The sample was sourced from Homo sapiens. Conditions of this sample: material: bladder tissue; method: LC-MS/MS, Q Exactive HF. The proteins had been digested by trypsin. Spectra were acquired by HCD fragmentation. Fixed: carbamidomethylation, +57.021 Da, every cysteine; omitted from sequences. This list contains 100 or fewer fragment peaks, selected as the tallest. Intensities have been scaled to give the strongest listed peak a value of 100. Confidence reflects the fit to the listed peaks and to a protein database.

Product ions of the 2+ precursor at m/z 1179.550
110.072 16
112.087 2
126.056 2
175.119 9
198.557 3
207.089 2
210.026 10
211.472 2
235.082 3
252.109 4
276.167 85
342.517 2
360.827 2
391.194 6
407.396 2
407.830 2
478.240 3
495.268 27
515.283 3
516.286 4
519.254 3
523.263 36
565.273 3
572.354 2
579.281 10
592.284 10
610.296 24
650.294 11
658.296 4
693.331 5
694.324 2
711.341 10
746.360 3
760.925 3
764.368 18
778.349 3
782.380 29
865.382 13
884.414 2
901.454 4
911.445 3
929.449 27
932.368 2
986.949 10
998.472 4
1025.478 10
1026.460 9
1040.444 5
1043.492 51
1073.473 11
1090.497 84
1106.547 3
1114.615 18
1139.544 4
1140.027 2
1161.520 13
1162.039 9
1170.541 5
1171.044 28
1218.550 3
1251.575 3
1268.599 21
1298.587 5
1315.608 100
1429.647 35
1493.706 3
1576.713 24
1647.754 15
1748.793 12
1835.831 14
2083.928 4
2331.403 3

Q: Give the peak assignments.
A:
ion	m/z
imm. H	110.07
imm. R-NH3	112.09
y1	175.12
int. NH	252.11
y2	276.17
y3	391.19
a5	495.27
y4	519.25
b5	523.26
b6-H2O	592.28
b6	610.30
y5	650.29
b7-H2O	693.33
b7-NH3	694.32
b7	711.34
b8-H2O	764.37
y6	778.35
b8	782.38
y7	865.38
a9	901.45
b9-H2O	911.45
b9	929.45
y17++	986.95
b10-H2O	1025.48
b10-NH3	1026.46
b10	1043.49
y9-NH3	1073.47
y9	1090.50
p-H2O++	1170.54
p-NH3++	1171.04
y10	1218.55
b12-NH3	1251.58
b12	1268.60
y11-NH3	1298.59
y11	1315.61
y12	1429.65
b14	1493.71
y13	1576.71
y14	1647.75
y15	1748.79
y16	1835.83

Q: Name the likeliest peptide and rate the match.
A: ASLNHSTAFNPQPQSQMQDTR
Match confidence: secure, 99%
Runners-up: none found